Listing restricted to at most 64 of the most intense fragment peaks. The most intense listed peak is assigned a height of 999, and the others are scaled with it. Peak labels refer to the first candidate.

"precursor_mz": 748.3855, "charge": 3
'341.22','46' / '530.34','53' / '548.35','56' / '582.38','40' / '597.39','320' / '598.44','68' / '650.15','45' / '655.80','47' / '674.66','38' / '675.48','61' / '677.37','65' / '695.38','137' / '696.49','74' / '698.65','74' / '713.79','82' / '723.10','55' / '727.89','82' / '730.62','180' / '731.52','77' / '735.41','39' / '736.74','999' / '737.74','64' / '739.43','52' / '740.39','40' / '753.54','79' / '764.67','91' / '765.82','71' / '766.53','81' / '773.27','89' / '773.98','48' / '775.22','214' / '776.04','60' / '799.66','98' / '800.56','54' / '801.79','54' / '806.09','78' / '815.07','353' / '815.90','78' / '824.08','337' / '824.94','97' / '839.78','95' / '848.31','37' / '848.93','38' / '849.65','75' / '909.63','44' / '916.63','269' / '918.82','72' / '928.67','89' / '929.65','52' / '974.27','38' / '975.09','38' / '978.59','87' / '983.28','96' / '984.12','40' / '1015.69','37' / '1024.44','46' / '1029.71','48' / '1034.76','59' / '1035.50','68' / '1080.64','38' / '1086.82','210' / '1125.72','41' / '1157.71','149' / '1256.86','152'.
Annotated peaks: 597.39 y5, 698.65 y6, 799.66 y7, 928.67 y8, 775.22 y13²⁺, 548.35 b5, 695.38 b6, 1024.44 b9, 723.10 b12²⁺, 773.27 b13²⁺, 824.08 b14²⁺, 978.59 b17²⁺, 839.78 y14-H2O²⁺, 983.28 y17-H2O²⁺, 530.34 b5-H2O, 677.37 b6-H2O, 713.79 b12-H2O²⁺, 764.67 b13-H2O²⁺, 815.07 b14-H2O²⁺, 598.44 y5 isotope, 696.49 b6 isotope, 800.56 y7 isotope, 929.65 y8 isotope
Peptide: FLEGTFPTMYQETTPIVIR
Conf.: probable, 90%
Modifications: none
Formula: C104H159N23O30S
Theoretical neutral mass: 2242.1344 Da
Matched intensity: 41%
Protein: Uncharacterized protein (A0A8W8IAR9)
Order not fixed by the main ion series: F1-T5, P7-M9, Y10-Q11, P15-V17, I18-R19

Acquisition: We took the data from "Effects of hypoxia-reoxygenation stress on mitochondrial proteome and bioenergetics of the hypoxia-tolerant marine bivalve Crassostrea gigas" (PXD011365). Species sampled: Magallana gigas. Experimental condition: material: gill mitochondria; extract: phosphoprotein-enriched mitochondrial proteins. Proteolytic enzyme: trypsin. The fragment scans are low resolution (about ±0.5 m/z).